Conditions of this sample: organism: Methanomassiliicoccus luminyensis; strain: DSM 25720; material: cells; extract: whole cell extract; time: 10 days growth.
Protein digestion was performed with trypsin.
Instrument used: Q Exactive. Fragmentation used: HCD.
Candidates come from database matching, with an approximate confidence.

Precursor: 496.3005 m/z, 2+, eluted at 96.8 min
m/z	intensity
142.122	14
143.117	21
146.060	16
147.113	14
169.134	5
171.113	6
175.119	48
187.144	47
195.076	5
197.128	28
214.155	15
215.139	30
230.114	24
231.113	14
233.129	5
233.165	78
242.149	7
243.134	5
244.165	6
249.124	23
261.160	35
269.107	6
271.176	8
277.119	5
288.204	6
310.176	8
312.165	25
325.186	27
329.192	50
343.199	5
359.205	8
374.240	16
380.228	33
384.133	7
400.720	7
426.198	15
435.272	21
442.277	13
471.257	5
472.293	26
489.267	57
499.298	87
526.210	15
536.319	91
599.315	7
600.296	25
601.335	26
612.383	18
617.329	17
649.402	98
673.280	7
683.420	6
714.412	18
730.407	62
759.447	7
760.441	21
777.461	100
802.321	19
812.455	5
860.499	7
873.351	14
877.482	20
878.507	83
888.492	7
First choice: ITQITFLR, probability 99%
Modifications: none
Intensity explained: 55%
Cleavages seen: 7 of 7
Residues whose order the peaks leave open: none
What each peak is: y1 at 175.12, a2 at 187.14, b2-H2O at 197.13, internal QI-CO at 214.16, b2 at 215.14, internal TQ at 230.11, internal TF-H2O at 231.11, internal FL-CO at 233.17, internal QI at 242.15, internal TF at 249.12, internal FL at 261.16, y2-NH3 at 271.18, y2 at 288.20, b3-H2O at 325.19, b3 at 343.20, y6-H2O++ at 380.23, y3 at 435.27, y4 at 536.32, y5 at 649.40, y6-H2O at 759.45, y6-NH3 at 760.44, y6 at 777.46, y7-H2O at 860.50, y7 at 878.51